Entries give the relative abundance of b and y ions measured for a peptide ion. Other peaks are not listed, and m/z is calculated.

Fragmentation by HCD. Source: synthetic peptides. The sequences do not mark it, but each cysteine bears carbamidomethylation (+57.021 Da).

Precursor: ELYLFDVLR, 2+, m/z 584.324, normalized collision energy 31
175.119 -- 10 y1
243.134 -- 25 b2
288.203 -- 6 y2
381.729 -- 1 y6 2+
387.271 -- 22 y3
406.197 -- 8 b3
502.298 -- 33 y4
649.367 -- 100 y5
762.451 -- 58 y6
925.514 -- 63 y7
1038.598 -- 1 y8

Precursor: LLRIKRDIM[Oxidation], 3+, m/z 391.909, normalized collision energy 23
166.053 -- 28 y1
227.175 -- 2 b2
279.137 -- 23 y2
312.731 -- 1 b5 2+
383.277 -- 2 b3
390.782 -- 4 b6 2+
448.295 -- 100 b7 2+
474.276 -- 24 y7 2+
504.837 -- 57 b8 2+
530.818 -- 77 y8 2+
550.265 -- 6 y4
678.360 -- 1 y5

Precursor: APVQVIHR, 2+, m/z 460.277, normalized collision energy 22
169.097 -- 25 b2
175.119 -- 25 y1
268.166 -- 17 b3
312.178 -- 15 y2
326.698 -- 5 y5 2+
376.232 -- 29 y6 2+
396.224 -- 14 b4
424.759 -- 100 y7 2+
425.262 -- 79 y3
495.293 -- 12 b5
524.330 -- 28 y4
608.377 -- 9 b6
652.389 -- 49 y5
745.436 -- 13 b7
751.457 -- 40 y6
848.510 -- 3 y7

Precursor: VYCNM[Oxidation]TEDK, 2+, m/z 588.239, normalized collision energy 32
147.113 -- 9 y1
262.140 -- 20 y2
263.139 -- 21 b2
391.182 -- 4 y3
423.170 -- 4 b3
457.173 -- 19 y7 2+
492.230 -- 9 y4
538.705 -- 28 y8 2+
639.265 -- 9 y5
753.308 -- 38 y6
913.339 -- 100 y7
914.338 -- 27 b7
1076.402 -- 29 y8

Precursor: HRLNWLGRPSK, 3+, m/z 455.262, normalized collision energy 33
147.113 -- 8 y1
147.587 -- 4 b2 2+
204.129 -- 2 b3 2+
234.145 -- 2 y2
261.151 -- 17 b4 2+
272.664 -- 1 y5 2+
294.167 -- 9 b2
329.206 -- 4 y6 2+
331.198 -- 9 y3
354.190 -- 32 b5 2+
410.732 -- 7 b6 2+
422.245 -- 2 y7 2+
439.243 -- 2 b7 2+
479.267 -- 1 y8 2+
487.299 -- 2 y4
517.294 -- 7 b8 2+
521.294 -- 39 b4
544.320 -- 100 y5
609.336 -- 5 b10 2+
657.404 -- 33 y6
707.374 -- 24 b5
843.484 -- 4 y7

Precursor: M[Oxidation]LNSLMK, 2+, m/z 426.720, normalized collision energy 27
147.113 -- 62 y1
261.127 -- 20 b2
278.153 -- 48 y2
375.170 -- 6 b3
391.237 -- 11 y3
462.202 -- 5 b4
478.269 -- 26 y4
575.286 -- 18 b5
592.312 -- 100 y5
705.396 -- 34 y6

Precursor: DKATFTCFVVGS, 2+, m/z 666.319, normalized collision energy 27
106.050 -- 14 y1
163.071 -- 47 y2
244.129 -- 45 b2
262.140 -- 44 y3
315.166 -- 5 b3
361.208 -- 4 y4
412.684 -- 5 b7 2+
416.214 -- 10 b4
486.218 -- 21 b8 2+
535.752 -- 28 b9 2+
563.282 -- 17 b5
585.287 -- 8 b10 2+
613.797 -- 4 b11 2+
664.330 -- 10 b6
668.307 -- 4 y6
769.355 -- 3 y7
824.361 -- 20 b7
971.429 -- 55 b8
1070.498 -- 100 b9
1169.566 -- 32 b10
1226.587 -- 3 b11

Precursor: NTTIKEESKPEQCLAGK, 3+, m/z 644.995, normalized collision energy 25
147.113 -- 12 y1
204.134 -- 22 y2
216.098 -- 47 b2
275.171 -- 8 y3
317.146 -- 11 b3
430.230 -- 6 b4
451.724 -- 100 y8 2+
452.225 -- 47 b8 2+
515.771 -- 6 y9 2+
516.272 -- 19 b9 2+
548.286 -- 4 y5
558.325 -- 2 b5
559.287 -- 51 y10 2+
564.798 -- 3 b10 2+
623.808 -- 14 y11 2+
629.320 -- 5 b11 2+
676.345 -- 9 y6
687.367 -- 10 b6
688.330 -- 32 y12 2+
752.377 -- 68 y13 2+
773.364 -- 4 b13 2+
805.387 -- 7 y7
808.919 -- 42 y14 2+
816.410 -- 30 b7
829.906 -- 7 b14 2+
859.443 -- 88 y15 2+
865.425 -- 13 b15 2+
893.936 -- 8 b16 2+
902.440 -- 87 y8
903.442 -- 60 b8
909.967 -- 4 y16 2+
1030.535 -- 4 y9
1031.537 -- 25 b9
1117.567 -- 2 y10

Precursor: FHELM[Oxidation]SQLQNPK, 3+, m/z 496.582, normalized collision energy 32
147.113 -- 9 y1
244.166 -- 59 y2
264.134 -- 1 b4 2+
285.135 -- 47 b2
300.179 -- 3 y5 2+
337.652 -- 21 b5 2+
358.208 -- 36 y3
381.168 -- 14 b6 2+
414.177 -- 61 b3
445.197 -- 2 b7 2+
481.242 -- 4 y8 2+
486.267 -- 43 y4
501.739 -- 1 b8 2+
527.261 -- 71 b4
599.351 -- 100 y5
674.297 -- 32 b5
727.410 -- 10 y6
761.329 -- 6 b6
814.442 -- 16 y7
889.387 -- 9 b7

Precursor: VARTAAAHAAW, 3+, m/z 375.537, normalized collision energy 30
171.113 -- 2 b2
205.097 -- 31 y1
250.153 -- 1 b5 2+
276.134 -- 10 y2
327.214 -- 4 b3
347.171 -- 2 y3
389.720 -- 100 b8 2+
425.238 -- 37 b9 2+
428.262 -- 3 b4
460.757 -- 7 b10 2+
477.749 -- 2 y9 2+
484.230 -- 3 y4
499.299 -- 9 b5
513.267 -- 25 y10 2+
555.267 -- 3 y5
570.336 -- 10 b6
626.305 -- 2 y6
641.373 -- 72 b7
778.432 -- 2 b8